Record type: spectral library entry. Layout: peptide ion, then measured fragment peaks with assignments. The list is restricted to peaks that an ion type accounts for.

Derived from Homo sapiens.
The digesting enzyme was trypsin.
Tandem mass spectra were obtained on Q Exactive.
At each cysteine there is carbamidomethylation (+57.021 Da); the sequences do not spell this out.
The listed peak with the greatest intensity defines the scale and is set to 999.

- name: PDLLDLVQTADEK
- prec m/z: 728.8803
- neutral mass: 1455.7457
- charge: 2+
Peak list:
m/z 1359.7054: 78 "y12",
m/z 1244.6686: 203 "y11",
m/z 1131.5856: 498 "y10",
m/z 1018.5045: 999 "y9",
m/z 903.4803: 214 "y8",
m/z 790.3915: 491 "y7",
m/z 691.3217: 272 "y6",
m/z 674.3020: 108 "y6-NH3",
m/z 667.3661: 55 "b6",
m/z 563.2648: 206 "y5",
m/z 554.2814: 259 "b5",
m/z 536.2689: 48 "b5-H2O",
m/z 462.2167: 82 "y4",
m/z 439.2533: 56 "b4",
m/z 411.2583: 124 "a4",
m/z 391.1800: 104 "y3",
m/z 326.1697: 893 "b3",
m/z 276.1538: 62 "y2",
m/z 258.1439: 54 "y2-H2O",
m/z 230.1128: 78 "internal QT",
m/z 229.1167: 66 "internal DL",
m/z 213.0860: 828 "b2",
m/z 185.0914: 199 "a2",
m/z 147.1120: 48 "y1"
Match probability: 0.99